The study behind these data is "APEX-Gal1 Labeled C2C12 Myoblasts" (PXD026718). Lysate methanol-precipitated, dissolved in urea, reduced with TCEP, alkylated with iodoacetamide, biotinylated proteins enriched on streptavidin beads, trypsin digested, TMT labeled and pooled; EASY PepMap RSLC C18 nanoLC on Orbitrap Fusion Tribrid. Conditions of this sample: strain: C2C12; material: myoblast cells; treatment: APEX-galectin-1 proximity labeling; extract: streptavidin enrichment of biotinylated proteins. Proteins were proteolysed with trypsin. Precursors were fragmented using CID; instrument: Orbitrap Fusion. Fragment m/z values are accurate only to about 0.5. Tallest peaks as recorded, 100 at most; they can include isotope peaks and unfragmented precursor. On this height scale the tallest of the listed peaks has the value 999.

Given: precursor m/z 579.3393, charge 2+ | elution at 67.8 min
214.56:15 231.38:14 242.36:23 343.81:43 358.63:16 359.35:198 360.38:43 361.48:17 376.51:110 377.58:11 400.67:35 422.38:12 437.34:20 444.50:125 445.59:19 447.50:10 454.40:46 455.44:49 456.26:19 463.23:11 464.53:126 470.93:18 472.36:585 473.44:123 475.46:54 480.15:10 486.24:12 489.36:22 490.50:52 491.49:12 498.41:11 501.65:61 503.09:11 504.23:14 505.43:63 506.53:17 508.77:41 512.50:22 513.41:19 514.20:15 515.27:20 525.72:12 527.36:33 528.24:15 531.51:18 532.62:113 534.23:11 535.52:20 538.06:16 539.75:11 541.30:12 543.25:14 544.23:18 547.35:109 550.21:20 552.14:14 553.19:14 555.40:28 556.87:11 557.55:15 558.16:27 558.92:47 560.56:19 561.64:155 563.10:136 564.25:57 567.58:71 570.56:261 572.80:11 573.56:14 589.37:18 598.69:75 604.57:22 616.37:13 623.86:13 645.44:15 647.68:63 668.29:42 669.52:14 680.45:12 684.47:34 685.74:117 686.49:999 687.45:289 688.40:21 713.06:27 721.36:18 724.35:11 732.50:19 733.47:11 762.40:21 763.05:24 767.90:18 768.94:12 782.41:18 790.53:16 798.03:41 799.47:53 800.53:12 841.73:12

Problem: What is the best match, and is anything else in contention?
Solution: TEQIPVNK(tmt) 98%

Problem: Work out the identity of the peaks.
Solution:
359.35	b3
360.38	b3 M+1
376.51	y1
377.58	y1 M+1
454.40	b4-H2O
455.44	b4-NH3
456.26	b4-NH3 M+1
464.53	y6++
472.36	b4
490.50	y2
491.49	y2 M+1
570.56	prec-H2O++
686.49	y4
687.45	y4 M+1